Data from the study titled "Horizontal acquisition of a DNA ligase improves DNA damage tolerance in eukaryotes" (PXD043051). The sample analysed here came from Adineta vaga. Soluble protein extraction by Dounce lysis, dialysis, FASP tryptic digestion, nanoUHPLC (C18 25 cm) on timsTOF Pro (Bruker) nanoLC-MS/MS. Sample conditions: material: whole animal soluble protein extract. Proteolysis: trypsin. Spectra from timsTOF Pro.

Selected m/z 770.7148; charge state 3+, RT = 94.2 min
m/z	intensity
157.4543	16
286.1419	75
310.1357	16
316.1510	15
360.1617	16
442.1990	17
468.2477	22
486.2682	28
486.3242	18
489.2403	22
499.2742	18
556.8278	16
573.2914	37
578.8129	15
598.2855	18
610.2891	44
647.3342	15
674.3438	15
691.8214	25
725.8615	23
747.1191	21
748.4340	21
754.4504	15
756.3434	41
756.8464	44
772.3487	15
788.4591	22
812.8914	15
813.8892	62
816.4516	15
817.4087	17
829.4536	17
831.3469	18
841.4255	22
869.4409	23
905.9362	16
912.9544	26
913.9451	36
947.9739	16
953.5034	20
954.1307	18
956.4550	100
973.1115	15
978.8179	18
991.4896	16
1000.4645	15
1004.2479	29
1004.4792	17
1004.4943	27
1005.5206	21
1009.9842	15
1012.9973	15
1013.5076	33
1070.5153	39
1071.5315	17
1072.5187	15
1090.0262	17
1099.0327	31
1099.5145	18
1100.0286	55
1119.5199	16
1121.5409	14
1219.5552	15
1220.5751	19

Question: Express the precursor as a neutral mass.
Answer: 2309.123 Da, calculated as (m/z − 1.00728) × 3.

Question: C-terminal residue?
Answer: It is arginine (R).

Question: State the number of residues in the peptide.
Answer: 19 residues long.

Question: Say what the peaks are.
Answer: 286.1419 (b3+), 316.1510 (internal DLS), 468.2477 (b5-H2O+), 573.2914 (b6+), 610.2891 (y9++), 691.8214 (y10++), 756.3434 (y11++), 756.8464 (y11++ isotope), 812.8914 (y12++), 841.4255 (y6+), 869.4409 (y13++), 912.9544 (y14++), 956.4550 (y15++), 1004.4792 (y7+), 1004.4943 (y16-NH3++), 1012.9973 (y16++), 1013.5076 (y16++ isotope), 1070.5153 (y17++), 1090.0262 (y18-H2O++), 1099.0327 (y18++), 1219.5552 (y9+)

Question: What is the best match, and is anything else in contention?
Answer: IGDLSSLLEYTNYFDEFKR
Probability: 99%

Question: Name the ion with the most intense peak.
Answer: The ion y15++ accounts for m/z 956.4550: the last 15 residues (SSLLEYTNYFDEFKR), charge 2+.

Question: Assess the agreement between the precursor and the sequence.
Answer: The theoretical m/z is 770.7145, which gives an error of +0.4 ppm.